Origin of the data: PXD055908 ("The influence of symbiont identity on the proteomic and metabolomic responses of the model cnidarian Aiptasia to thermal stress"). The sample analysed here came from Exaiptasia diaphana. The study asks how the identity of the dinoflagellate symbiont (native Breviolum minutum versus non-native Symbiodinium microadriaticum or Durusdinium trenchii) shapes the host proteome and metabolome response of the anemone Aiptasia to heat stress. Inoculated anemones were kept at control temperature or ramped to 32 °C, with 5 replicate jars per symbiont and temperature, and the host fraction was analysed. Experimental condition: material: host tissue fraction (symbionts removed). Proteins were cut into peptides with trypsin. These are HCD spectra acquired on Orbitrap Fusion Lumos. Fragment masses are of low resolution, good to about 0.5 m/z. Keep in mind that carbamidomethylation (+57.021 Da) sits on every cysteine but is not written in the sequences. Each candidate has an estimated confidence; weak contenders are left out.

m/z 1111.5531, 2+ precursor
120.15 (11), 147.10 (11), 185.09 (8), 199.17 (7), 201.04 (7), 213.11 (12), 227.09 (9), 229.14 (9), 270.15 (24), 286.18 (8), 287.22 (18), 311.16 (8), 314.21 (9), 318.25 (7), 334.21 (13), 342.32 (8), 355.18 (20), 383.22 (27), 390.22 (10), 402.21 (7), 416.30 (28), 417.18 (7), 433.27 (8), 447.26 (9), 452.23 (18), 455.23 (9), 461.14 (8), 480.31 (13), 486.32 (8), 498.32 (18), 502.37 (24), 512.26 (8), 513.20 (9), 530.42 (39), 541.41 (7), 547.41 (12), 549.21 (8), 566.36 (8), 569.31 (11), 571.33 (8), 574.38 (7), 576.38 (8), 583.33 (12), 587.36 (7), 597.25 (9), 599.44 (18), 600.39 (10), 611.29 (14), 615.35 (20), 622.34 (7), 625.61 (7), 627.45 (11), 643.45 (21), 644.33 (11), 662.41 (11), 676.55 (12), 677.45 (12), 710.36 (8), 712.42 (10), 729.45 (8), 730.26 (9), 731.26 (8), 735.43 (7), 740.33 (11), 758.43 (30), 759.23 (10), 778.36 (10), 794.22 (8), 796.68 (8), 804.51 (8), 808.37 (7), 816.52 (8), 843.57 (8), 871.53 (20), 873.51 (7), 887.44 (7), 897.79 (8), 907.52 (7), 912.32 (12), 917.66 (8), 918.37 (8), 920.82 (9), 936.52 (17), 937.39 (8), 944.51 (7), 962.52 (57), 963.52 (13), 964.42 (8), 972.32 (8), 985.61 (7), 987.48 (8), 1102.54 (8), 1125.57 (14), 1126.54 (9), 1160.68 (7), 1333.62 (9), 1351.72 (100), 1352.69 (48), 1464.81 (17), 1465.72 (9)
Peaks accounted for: 147.10 y1 | 416.30 y4 | 530.42 y5 | 677.45 y6 | 778.36 y7 | 962.52 y9 | 1125.57 y10 | 1351.72 y12 | 676.55 y12^2+ | 1464.81 y13 | 229.14 b2 | 498.32 b5 | 611.29 b6 | 758.43 b7 | 871.53 b8 | 944.51 y9-H2O | 480.31 b5-H2O | 740.33 b7-H2O | 583.33 a6 | 843.57 a8 | 1102.54 parent-H2O^2+ | 120.15 imm(F) | 417.18 y4 13C | 759.23 b7 13C | 963.52 y9 13C | 1126.54 y10 13C | 1352.69 y12 13C | 1465.72 y13 13C
Best hit: DLPDGLFLPEYPSTFNPTAK
Match confidence: 99%
Chemical formula: C104H152N22O32; Monoisotopic mass: 2221.0943 Da; Precursor error: -1.2 ppm; Bond coverage: 12 of 19; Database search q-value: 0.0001; Measured neutral mass: 2221.092 Da; Order not shown by the fragments: D1-L2, P3-G5, P9-E10, P12-S13, P17-A19